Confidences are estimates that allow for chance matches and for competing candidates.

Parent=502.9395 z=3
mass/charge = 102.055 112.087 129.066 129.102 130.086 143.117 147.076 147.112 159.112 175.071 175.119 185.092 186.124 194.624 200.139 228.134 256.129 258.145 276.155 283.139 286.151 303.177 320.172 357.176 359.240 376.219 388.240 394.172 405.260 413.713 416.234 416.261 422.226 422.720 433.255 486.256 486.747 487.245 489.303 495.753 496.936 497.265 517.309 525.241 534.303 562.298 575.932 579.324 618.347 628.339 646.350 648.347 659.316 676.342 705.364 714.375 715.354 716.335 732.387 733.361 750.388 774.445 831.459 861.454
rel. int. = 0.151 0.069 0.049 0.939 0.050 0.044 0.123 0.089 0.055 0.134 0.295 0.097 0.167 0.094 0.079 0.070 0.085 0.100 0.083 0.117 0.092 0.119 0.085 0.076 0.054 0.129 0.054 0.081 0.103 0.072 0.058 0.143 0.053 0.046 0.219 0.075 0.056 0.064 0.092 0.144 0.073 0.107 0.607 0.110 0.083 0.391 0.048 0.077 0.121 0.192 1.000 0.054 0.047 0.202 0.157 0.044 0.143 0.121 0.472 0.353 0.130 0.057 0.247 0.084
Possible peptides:
1) RYLENGKETLQR [near certain, 99%]
Modifications: none; Elemental formula: C64H107N21O21; Theoretical neutral mass: 1505.7950 Da; Precursor mass error: +1.1 ppm; Explained intensity: 59%; Bonds covered: 10 of 11; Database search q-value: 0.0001
What each peak is:
102.055 → immonium E
112.087 → immonium R-NH3
175.119 → y1
186.124 → GK internal
258.145 → KE internal
286.151 → y2-NH3
303.177 → y2
320.172 → b2
357.176 → LEN internal
405.260 → a3
416.234 → y7^2+
416.261 → y3
422.226 → b7-H2O^2+
422.720 → b7-NH3^2+
433.255 → b3
486.747 → b8-H2O^2+
487.245 → b8-NH3^2+
495.753 → b8^2+
496.936 → p-H2O^3+
497.265 → p-NH3^3+
517.309 → y4
534.303 → a4
562.298 → b4
628.339 → y5-H2O
646.350 → y5
648.347 → a5
659.316 → b5-NH3
676.342 → b5
705.364 → a6
715.354 → b6-H2O
716.335 → b6-NH3
733.361 → b6
774.445 → y6
861.454 → b7
Likely co-fragmented peptide: SSVNELTQK/2 at m/z 503.26, with y1 147.112, b2 175.071, y3 376.219, y4 489.303, y5 618.347, y6 732.387, y7 831.459

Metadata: Sample species: Homo sapiens. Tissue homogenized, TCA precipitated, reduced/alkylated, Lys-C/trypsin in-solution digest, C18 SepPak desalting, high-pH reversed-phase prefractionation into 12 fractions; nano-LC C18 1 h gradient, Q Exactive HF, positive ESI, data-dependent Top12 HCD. The sample: material: right atrium biopsy; clinical group: mitral valve regurgitation; fraction: 2. Enzymatic digestion was performed using trypsin. Fragmentation was carried out by HCD.